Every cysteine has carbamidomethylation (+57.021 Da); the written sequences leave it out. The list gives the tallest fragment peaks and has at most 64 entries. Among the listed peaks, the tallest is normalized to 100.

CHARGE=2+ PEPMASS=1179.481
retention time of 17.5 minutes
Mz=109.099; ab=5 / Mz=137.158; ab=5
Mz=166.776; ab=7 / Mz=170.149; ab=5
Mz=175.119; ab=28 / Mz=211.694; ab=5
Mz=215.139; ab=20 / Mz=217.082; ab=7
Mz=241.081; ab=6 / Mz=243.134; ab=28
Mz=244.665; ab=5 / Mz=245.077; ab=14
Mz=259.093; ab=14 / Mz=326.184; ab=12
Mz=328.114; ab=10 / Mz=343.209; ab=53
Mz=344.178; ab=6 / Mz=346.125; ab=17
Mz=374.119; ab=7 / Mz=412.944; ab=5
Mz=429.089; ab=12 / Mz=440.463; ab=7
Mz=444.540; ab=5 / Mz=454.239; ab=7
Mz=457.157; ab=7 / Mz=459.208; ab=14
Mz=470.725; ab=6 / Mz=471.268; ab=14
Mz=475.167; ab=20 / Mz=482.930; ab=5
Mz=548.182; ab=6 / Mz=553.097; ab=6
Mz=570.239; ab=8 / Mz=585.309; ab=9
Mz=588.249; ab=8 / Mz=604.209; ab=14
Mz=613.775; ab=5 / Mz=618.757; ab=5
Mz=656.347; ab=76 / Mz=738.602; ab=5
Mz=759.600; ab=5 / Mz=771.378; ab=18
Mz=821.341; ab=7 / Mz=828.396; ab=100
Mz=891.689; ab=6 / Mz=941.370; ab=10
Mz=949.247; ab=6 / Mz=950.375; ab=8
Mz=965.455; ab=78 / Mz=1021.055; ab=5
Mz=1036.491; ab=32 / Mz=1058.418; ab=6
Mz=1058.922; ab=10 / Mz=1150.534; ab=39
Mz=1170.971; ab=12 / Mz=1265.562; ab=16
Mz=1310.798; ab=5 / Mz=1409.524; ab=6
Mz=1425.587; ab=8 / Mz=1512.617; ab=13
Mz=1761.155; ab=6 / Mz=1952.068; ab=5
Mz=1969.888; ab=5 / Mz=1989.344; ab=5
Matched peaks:
- y1, 175.119
- a2, 215.139
- internal TD, 217.082
- internal EE-H2O, 241.081
- b2, 243.134
- internal DE, 245.077
- internal EE, 259.093
- y3-NH3, 326.184
- internal ETD-H2O, 328.114
- y3, 343.209
- b3, 344.178
- internal ETD, 346.125
- internal DEE, 374.119
- y4-NH3, 454.239
- b4, 459.208
- y4, 471.268
- internal ETDE, 475.167
- b5-H2O, 570.239
- y5, 585.309
- b5, 588.249
- y6, 656.347
- y7, 771.378
- y15++, 821.341
- y8, 828.396
- y17-H2O++, 941.370
- y17++, 950.375
- y9, 965.455
- y10, 1036.491
- y19++, 1058.418
- y19++ 13C, 1058.922
- y11, 1150.534
- precursor-NH3++, 1170.971
- y12, 1265.562
- y13, 1425.587
- y14, 1512.617
Rank 1: IETDEEESCDNAHGDANQPAR, 0.99
Modified residues: only the fixed ones
Elemental formula: C91H140N30O42S
Theoretical neutral mass: 2356.9462 Da
Share of listed intensity explained: 81%
Neutral mass: 2356.947 Da

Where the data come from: The sample under study is from Homo sapiens. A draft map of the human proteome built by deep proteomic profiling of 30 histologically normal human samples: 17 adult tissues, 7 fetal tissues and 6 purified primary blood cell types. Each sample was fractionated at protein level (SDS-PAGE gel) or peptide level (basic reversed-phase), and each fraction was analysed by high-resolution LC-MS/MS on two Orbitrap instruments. Conditions of this sample: clinical group: histologically normal; time: adult; material: adrenal gland; extract: basic reversed-phase peptide fractionation; method: basic reversed-phase fractionation, LTQ Orbitrap Velos; fraction: 22. The proteins underwent trypsin digestion. Spectra were acquired by HCD fragmentation.